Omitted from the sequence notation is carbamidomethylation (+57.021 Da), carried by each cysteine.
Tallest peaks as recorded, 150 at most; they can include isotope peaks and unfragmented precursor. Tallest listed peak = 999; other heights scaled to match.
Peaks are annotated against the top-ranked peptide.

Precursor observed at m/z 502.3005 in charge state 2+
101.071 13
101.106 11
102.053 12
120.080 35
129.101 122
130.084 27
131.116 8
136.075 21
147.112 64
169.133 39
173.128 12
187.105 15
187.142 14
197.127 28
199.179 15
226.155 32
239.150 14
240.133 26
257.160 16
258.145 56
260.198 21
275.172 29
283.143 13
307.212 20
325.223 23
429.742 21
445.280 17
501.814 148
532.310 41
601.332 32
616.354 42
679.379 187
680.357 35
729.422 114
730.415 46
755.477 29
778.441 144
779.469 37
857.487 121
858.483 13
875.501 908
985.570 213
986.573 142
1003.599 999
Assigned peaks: 147.112 = y1, 275.172 = y2, 445.280 = y4, 532.310 = y5, 679.379 = y6, 778.441 = y7, 875.501 = y8, 226.155 = b2, 325.223 = b3, 616.354 = b6, 729.422 = b7, 857.487 = b8, 129.101 = y1-H2O, 130.084 = y1-NH3, 257.160 = y2-H2O, 258.145 = y2-NH3, 429.742 = y8-NH3(2+), 307.212 = b3-H2O, 101.106 = a1, 1003.599 = prec, 169.133 = int. PV-CO, 197.127 = int. PV, 601.332 = int. PVFSGI, 101.071 = imm(Q), 120.080 = imm(F), 858.483 = b8 isotope
Top candidate: KPVFSGIQK (prob. 99%)
Formula: C47H78N12O12
Precursor mass error: +0.2 ppm
Intensity explained: 79%
Cleavages seen: 8 of 8
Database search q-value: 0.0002
Observed mass: 1002.586 Da
Residues the ladder does not order: none

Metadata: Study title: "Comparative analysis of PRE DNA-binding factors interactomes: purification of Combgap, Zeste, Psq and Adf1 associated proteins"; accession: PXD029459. This one is from Drosophila melanogaster. Sample conditions: strain: S2 cells; material: nuclear extract; extract: immunoprecipitation eluate. Proteolytic enzyme: trypsin. Mass spectrometer used: Orbitrap Fusion Lumos.